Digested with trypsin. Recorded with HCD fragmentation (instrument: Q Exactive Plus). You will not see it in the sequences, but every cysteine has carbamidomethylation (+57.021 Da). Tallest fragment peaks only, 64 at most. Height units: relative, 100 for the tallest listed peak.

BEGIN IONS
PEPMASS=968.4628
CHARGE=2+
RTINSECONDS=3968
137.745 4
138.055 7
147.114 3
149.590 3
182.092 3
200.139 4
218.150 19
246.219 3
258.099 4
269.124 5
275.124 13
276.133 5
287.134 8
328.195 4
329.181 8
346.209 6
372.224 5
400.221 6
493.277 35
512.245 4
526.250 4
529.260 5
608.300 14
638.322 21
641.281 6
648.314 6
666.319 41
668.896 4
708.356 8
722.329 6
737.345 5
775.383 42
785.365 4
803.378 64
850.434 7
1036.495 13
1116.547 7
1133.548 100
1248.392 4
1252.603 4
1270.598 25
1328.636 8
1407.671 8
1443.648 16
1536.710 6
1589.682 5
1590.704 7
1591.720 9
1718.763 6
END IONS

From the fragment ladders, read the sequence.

For the precursor at m/z 968.4628 in charge state 2+, the neutral mass is 1934.911 Da.

Here is the y series, read from the C-terminus and starting from water plus a proton (19.018):
y1 147.114: +128.096 = K
y2 218.150: +71.036 = A
y3 346.209: +128.059 = Q
y4 493.277: +147.068 = F
y5 608.300: +115.023 = D
y6 737.345: +129.045 = E
y7 850.434: +113.089 = L/I
y? 1036.495: +186.061 = tentatively W, or A + D, or E + G, order unknown
y? 1133.548: +97.053 = P
y? 1270.598: +137.050 = H
y? 1407.671: +137.073 = H
y? 1536.710: +129.039 = E
Taking the last y ion from MH+ leaves 399.21 = a gap of unknown composition

Starting from a proton (1.007), the b series reads from the N-terminus:
b? 287.134: +286.127 = a gap of unknown composition
b? 400.221: +113.087 = L/I
b? 529.260: +129.039 = E
b? 666.319: +137.059 = H
b? 803.378: +137.059 = H
b? 1328.636: +525.258 = a gap of unknown composition
b? 1443.648: +115.012 = D
b? 1590.704: +147.056 = F
b? 1718.763: +128.059 = Q
(MH+ - H2O) less the final b ion: 199.14 = tentatively A + K, order unknown

Combined: <gap 286.127>LEHHP<gap 186.061>LEDFQAK. These steps give only the mass of each gap. I and L are not distinguished.

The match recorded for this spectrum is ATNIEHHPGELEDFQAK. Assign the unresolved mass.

ATN accounts for the 286.127 gap (calc. 286.128).
GE accounts for the 186.061 gap (calc. 186.064).
Its calculated mass is 1934.912 Da, and the precursor gives 1934.911.

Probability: 0.99
What each peak is: 147.114 = y1, 200.139 = y2-H2O, 218.150 = y2, 269.124 = b3-H2O, 275.124 = int(HH), 276.133 = int(FQ), 287.134 = b3, 328.195 = y3-H2O, 329.181 = y3-NH3, 346.209 = y3, 372.224 = a4, 400.221 = b4, 493.277 = y4, 526.250 = int(PGELE), 529.260 = b5, 608.300 = y5, 638.322 = a6, 641.281 = int(PGELED), 648.314 = b6-H2O, 666.319 = b6, 722.329 = b13++, 737.345 = y6, 775.383 = a7, 785.365 = b7-H2O, 803.378 = b7, 850.434 = y7, 1036.495 = y9, 1133.548 = y10, 1252.603 = y11-H2O, 1270.598 = y11, 1328.636 = b12, 1407.671 = y12, 1443.648 = b13, 1536.710 = y13, 1590.704 = b14, 1591.720 = b14 iso1, 1718.763 = b15